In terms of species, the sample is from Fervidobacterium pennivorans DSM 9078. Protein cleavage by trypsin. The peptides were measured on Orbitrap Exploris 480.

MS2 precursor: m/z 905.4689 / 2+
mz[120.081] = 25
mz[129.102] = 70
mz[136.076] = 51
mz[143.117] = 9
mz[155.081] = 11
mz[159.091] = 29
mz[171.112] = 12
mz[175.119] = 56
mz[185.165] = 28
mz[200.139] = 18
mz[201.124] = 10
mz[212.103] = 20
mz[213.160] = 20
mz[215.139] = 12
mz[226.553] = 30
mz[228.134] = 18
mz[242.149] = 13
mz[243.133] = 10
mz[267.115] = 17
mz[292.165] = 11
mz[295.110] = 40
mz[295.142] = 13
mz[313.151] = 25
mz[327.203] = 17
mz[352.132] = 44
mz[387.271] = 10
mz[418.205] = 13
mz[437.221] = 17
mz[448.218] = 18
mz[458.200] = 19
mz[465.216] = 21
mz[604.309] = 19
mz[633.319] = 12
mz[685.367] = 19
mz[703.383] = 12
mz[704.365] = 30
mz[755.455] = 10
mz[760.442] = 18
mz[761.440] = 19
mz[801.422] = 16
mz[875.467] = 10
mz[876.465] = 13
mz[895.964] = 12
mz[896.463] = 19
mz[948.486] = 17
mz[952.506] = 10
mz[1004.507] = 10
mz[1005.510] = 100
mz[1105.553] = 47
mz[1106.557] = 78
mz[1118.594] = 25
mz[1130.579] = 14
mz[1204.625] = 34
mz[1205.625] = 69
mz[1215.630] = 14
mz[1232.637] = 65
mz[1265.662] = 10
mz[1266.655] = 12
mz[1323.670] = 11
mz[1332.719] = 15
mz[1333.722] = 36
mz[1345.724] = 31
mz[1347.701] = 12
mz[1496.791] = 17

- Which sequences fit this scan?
  M[Oxidation]FGLINIGFGNVIAGDR
Probability correct: 0.99

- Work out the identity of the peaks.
  175.119 [y1], 418.205 [y4], 801.422 [y8], 948.486 [y9], 1005.510 [y10], 1118.594 [y11], 1232.637 [y12], 1345.724 [y13], 295.110 [b2], 352.132 [b3], 465.216 [b4], 267.115 [a2], 437.221 [a4], 896.463 [parent-H2O^2], 242.149 [int. IAG], 327.203 [int. NVI], 120.081 [imm(F)]

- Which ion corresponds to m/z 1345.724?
  The peak at m/z 1345.724 is the ion y13, which here means the last 13 residues (INIGFGNVIAGDR), charge 1+.

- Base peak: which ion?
  The signal at m/z 1005.510 is annotated y10: the last 10 residues (GFGNVIAGDR), charge 1+.

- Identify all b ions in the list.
  b2, b3 and b4.